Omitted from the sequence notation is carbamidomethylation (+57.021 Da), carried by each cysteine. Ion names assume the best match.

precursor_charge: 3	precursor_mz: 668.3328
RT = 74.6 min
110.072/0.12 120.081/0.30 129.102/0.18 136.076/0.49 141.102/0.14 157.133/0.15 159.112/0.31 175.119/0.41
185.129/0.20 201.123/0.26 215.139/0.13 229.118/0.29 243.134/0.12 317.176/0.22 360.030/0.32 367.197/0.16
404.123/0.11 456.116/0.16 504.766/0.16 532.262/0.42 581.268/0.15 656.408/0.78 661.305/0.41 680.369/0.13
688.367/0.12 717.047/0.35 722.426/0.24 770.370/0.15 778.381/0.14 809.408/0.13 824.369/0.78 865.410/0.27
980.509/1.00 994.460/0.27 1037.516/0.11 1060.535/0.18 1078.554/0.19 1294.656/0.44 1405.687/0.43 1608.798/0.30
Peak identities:
175.119  y1 +R
770.370  y6
980.509  y8 +PL
1294.656  y12
1608.798  y14 +WQ
581.268  b5
778.381  b15++
1405.687  y13-NH3
110.072  Imm-H
Best candidate: [Gln->pyro-Glu]-QPSVWQGGSLPLHQGLCR
Probability: 90%
Modified residues: cyclisation to pyroglutamate on the N-terminus
Formula: C88H135N27O25S
Theoretical neutral mass: 2001.9843 Da
Bond coverage: 7 of 17
Source protein: RING-type E3 ubiquitin transferase (Kpc1, Q9VFC4)
Species: Drosophila melanogaster
Residues the ladder does not order: Q1-V4, G7-L10, P11-L12, H13-G15, L16-C17

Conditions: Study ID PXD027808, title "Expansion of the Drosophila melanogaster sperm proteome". Species sampled: Drosophila melanogaster. Conditions of this sample: strain: w1118; material: sperm from seminal vesicles; time: 7 days old; medium: cornmeal medium. Proteins were proteolysed with trypsin. MS used: Q Exactive.